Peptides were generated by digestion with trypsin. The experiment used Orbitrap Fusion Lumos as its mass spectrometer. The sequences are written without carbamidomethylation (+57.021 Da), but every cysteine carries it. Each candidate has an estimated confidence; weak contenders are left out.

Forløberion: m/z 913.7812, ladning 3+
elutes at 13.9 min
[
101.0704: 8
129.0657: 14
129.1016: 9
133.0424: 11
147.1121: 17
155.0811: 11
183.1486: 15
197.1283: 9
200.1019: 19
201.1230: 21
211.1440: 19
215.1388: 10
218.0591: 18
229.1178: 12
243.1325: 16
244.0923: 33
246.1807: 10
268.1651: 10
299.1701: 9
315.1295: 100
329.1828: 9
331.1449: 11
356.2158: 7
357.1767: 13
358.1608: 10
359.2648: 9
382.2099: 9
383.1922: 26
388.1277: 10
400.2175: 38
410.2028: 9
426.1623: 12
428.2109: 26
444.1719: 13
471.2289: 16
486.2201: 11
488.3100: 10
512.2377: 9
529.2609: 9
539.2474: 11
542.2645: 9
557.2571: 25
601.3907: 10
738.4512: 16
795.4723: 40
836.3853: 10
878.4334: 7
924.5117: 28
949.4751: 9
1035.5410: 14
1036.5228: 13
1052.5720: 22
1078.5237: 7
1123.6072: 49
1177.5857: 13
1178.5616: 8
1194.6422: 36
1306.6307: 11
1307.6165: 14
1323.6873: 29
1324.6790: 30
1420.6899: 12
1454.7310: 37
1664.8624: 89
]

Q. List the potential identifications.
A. AGADIELGCSTPLMEAAQEGHLELVK
Assignment confidence: almost certain
Competing matches: nothing close

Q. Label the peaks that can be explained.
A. 101.0704: a2, 129.0657: b2, 129.1016: y1-H2O, 133.0424: Imm-C(cam), 147.1121: y1, 183.1486: internal PL-CO, 200.1019: b3, 201.1230: internal DI-CO, 211.1440: internal PL, 215.1388: internal IE-CO, 218.0591: internal GC, 229.1178: internal DI, 243.1325: internal IE, 244.0923: internal GAD, 246.1807: y2, 315.1295: b4, 331.1449: internal LGC, 356.2158: internal IEL, 357.1767: internal GADI, 358.1608: internal DIE, 359.2648: y3, 400.2175: a5, 410.2028: b5-H2O, 428.2109: b5, 471.2289: internal PLME, 488.3100: y4, 529.2609: a6, 539.2474: b6-H2O, 542.2645: internal PLMEA, 557.2571: b6, 601.3907: y5, 738.4512: y6, 795.4723: y7, 924.5117: y8, 1035.5410: y9-NH3, 1052.5720: y9, 1123.6072: y10, 1194.6422: y11, 1323.6873: y12, 1454.7310: y13, 1664.8624: y15

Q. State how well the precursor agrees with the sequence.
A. The calculated m/z comes out at 913.7824, for an error of -1.4 ppm.

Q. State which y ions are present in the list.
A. y1, y2, y3, y4, y5, y6, y7, y8, y9, y10, y11, y12, y13 and y15.

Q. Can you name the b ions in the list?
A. b2, b3, b4, b5 and b6.